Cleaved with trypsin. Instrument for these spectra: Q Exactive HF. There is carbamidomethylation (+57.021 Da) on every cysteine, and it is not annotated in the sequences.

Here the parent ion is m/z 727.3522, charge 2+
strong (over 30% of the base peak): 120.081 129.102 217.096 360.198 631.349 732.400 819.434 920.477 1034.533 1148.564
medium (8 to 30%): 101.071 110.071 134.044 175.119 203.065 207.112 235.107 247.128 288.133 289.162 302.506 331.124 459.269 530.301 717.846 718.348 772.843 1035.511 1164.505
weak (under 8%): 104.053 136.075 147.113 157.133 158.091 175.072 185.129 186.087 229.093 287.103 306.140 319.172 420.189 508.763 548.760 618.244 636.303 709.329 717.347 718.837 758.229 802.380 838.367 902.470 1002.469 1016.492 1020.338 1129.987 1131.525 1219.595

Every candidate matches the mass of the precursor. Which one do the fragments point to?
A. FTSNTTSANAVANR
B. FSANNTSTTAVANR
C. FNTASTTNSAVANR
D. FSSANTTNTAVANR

Chosen: B (FSANNTSTTAVANR). Tally of matched b and y ions: 5 for A, 15 for B, 5 for C and 9 for D.

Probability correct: 0.99
Peak labels: 175.119 [y1] | 289.162 [y2] | 360.198 [y3] | 459.269 [y4] | 530.301 [y5] | 631.349 [y6] | 732.400 [y7] | 819.434 [y8] | 920.477 [y9] | 1034.533 [y10] | 1148.564 [y11] | 1219.595 [y12] | 235.107 [b2] | 306.140 [b3] | 420.189 [b4] | 158.091 [y1-NH3] | 902.470 [y9-H2O] | 1016.492 [y10-H2O] | 508.763 [y10-H2O 2+] | 1131.525 [y11-NH3] | 217.096 [b2-H2O] | 288.133 [b3-H2O] | 618.244 [b6-NH3] | 207.112 [a2] | 718.348 [parent-H2O 2+] | 718.837 [parent-NH3 2+] | 186.087 [internal AN] | 229.093 [internal NN] | 120.081 [imm(F)]